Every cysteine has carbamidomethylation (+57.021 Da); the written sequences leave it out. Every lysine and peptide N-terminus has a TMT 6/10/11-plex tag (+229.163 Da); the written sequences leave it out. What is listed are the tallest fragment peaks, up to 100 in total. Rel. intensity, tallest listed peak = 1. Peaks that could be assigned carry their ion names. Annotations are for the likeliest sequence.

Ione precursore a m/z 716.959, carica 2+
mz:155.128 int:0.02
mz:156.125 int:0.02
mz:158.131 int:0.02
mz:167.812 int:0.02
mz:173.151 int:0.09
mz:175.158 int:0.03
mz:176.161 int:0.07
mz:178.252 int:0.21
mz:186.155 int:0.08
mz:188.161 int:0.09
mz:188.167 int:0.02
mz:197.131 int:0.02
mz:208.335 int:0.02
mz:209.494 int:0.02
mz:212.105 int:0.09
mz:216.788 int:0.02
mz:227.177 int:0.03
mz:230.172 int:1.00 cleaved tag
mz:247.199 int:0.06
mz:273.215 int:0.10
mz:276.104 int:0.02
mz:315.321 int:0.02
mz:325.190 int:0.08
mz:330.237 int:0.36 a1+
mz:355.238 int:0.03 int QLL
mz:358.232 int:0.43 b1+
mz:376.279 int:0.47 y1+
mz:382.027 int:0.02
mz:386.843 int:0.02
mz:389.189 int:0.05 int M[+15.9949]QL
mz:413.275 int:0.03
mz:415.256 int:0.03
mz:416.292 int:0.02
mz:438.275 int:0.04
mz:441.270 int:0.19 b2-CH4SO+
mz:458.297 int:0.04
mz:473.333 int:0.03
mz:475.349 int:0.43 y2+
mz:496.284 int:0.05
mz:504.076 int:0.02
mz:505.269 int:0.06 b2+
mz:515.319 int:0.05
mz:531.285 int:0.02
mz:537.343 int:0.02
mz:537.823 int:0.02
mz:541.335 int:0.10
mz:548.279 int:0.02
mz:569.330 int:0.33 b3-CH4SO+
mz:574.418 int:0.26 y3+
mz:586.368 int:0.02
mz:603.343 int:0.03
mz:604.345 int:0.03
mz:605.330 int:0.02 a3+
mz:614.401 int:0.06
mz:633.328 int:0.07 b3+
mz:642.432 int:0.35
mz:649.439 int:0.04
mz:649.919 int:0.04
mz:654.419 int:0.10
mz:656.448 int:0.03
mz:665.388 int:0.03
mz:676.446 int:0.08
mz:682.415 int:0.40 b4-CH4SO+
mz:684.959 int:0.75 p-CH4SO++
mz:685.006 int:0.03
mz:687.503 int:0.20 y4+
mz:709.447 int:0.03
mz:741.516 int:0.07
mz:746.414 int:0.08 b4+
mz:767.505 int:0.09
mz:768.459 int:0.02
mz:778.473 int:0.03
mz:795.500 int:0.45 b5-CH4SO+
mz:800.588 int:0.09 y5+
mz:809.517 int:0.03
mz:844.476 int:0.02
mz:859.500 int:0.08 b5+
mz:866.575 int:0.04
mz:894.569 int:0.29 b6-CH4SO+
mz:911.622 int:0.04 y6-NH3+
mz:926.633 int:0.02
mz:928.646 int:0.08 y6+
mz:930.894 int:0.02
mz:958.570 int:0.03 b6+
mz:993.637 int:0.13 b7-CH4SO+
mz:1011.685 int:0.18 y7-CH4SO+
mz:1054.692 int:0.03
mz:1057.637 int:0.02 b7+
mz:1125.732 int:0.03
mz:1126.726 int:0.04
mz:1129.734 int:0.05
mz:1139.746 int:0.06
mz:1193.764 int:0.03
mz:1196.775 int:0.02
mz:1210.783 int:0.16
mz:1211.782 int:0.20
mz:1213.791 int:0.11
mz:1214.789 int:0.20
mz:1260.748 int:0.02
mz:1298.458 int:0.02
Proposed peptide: QM[+15.9949]QLLVVK
ID confidence: 99%
Not ruled out: none close
Mods: oxidation on M2 | Elemental formula: C59[13C]8H119N13[15N]2O16S | Calculated mass: 1431.8889 Da | Matched intensity: 63% | Cleavages seen: 7 of 7 | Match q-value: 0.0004 | Stretches of unproven order: none

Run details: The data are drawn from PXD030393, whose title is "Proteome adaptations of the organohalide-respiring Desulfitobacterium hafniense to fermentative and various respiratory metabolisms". This sample is of Desulfitobacterium hafniense DCB-2 origin. Recorded for this sample: strain: DCB-2; material: cells; extract: OFF-Gel peptide fraction; fraction: 12. enzyme=trypsin. MS2 spectra: HCD, acquired on Orbitrap Fusion Lumos.